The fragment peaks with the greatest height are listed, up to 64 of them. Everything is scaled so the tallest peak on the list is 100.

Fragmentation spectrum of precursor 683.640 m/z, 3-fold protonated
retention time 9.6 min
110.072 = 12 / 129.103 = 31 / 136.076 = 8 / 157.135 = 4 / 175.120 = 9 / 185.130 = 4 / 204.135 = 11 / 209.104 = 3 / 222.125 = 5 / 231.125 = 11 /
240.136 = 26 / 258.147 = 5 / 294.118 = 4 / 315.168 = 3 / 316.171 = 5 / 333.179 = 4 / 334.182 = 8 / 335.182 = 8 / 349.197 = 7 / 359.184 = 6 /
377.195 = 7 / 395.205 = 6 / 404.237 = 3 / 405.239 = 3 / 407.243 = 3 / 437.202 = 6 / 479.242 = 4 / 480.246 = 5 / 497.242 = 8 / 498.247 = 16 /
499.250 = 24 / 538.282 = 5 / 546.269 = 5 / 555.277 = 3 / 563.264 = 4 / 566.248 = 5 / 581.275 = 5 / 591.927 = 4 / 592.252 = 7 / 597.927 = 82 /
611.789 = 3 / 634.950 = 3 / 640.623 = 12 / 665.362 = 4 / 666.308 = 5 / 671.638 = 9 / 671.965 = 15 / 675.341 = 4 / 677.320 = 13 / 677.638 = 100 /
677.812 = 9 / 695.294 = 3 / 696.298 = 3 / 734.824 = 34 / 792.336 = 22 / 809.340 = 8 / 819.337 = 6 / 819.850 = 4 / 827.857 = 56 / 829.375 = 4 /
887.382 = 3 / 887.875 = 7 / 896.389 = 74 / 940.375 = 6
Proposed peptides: {"EKHADDREKMNEEMMR": 0.99}
Modified residues: none; Calculated mass: 2047.8874 Da; Explained intensity: 69%; Bonds covered: 12 of 15; Source protein: Membrane protein insertase YidC (yidC, Q72D53); Precursor neutral mass: 2047.898 Da
Assigned peaks:
- y1, 175.120
- y3, 437.202
- y4, 566.248
- y5, 695.294
- y6, 809.340
- y7, 940.375
- y10^2, 677.320
- y11^2, 734.824
- y12^2, 792.336
- y13^2, 827.857
- y14^2, 896.389
- y14^3, 597.927
- y15^3, 640.623
- b2, 258.147
- b3, 395.205
- b5, 581.275
- b6, 696.298
- b9^2, 555.277
- b11^2, 677.812
- y13-NH3^2, 819.337
- y14-H2O^2, 887.382
- y14-NH3^2, 887.875
- b2-H2O, 240.136
- b3-H2O, 377.195
- b5-H2O, 563.264
- b9-H2O^2, 546.269
- b10-H2O^2, 611.789
- prec-H2O^3, 677.638
- int. HA, 209.104
- imm. H, 110.072

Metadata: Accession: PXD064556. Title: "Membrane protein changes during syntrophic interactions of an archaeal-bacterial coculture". The study covers Nitratidesulfovibrio vulgaris str. Hildenborough and Methanococcus maripaludis S2. Conditions of this sample: material: whole cells; medium: CCMA medium, anaerobic, 37 °C; time: stationary phase. The proteins underwent trypsin digestion. For these measurements the instrument was Orbitrap Exploris 480 and fragmentation was done by HCD.